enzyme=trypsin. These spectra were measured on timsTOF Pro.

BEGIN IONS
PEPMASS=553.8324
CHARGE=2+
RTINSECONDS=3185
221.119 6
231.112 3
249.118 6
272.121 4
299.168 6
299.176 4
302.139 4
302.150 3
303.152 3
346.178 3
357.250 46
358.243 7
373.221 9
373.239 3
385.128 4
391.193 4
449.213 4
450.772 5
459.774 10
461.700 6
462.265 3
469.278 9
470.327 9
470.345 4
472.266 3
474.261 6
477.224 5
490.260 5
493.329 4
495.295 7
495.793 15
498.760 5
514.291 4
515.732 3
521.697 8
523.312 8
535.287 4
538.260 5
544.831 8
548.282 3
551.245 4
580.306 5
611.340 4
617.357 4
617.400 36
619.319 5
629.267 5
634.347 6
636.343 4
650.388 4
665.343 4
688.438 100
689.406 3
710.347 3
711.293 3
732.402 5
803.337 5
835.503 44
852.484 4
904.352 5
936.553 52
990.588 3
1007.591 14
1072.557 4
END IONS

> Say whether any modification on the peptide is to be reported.
Modifications to report: none.

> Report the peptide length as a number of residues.
10 residues in total.

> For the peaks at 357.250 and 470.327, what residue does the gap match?
For a gap of 113.077, the match is leucine or isoleucine (L/I), with residue mass 113.084.

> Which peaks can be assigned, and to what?
357.250  y(3)
470.327  y(4)
617.400  y(5)
688.438  y(6)
835.503  y(7)
936.553  y(8)
1007.591  y(9)
490.260  b(5)
459.774  y(8)-H2O^2
495.295  y(9)-H2O^2
495.793  y(9)-NH3^2
619.319  b(6)-H2O
732.402  b(7)-H2O
544.831  prec-H2O^2

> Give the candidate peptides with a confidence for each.
VATFAFLPLK, 99%

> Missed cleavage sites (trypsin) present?
None present.